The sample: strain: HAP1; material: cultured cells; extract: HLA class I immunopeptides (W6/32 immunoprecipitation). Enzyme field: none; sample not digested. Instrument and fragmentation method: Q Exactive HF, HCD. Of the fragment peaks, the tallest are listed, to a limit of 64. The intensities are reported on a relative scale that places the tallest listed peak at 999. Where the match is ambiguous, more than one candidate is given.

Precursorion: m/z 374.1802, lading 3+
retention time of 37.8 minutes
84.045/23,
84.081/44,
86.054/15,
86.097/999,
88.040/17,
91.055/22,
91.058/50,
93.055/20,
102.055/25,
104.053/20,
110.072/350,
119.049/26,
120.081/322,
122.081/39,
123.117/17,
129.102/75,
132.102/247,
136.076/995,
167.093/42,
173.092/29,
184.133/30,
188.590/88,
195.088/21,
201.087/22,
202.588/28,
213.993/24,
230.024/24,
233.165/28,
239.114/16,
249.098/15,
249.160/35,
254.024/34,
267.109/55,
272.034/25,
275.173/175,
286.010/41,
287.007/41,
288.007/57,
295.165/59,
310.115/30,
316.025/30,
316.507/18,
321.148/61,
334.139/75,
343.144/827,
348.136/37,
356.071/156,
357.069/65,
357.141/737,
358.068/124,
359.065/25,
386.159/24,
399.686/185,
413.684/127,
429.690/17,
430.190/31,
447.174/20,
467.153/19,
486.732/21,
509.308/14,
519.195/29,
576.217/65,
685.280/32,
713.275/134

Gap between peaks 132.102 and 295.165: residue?
The two peaks differ by 163.063; this matches tyrosine (Y), residue mass 163.063.

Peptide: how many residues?
9 residues.

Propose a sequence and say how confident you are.
HEHDGHLYL
Confidence in the match: 99%

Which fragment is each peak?
86.097,imm. L/I
136.076,imm. Y
357.141,b6++
110.072,imm. H
132.102,y1
713.275,b6
413.684,b7++
576.217,b5
295.165,y2
267.109,b2
167.093,internal-GH-CO
348.136,b6-H2O++
685.280,a6
310.115,internal-HDG
519.195,b4
202.588,b3++
102.055,imm. E
386.159,b3-H2O
84.045,imm. E-H2O
195.088,internal-GH
447.174,internal-HDGH
88.040,imm. D
239.114,a2
249.098,b2-H2O

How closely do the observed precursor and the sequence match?
The deviation from the calculated m/z of 374.1772 is +8.0 ppm.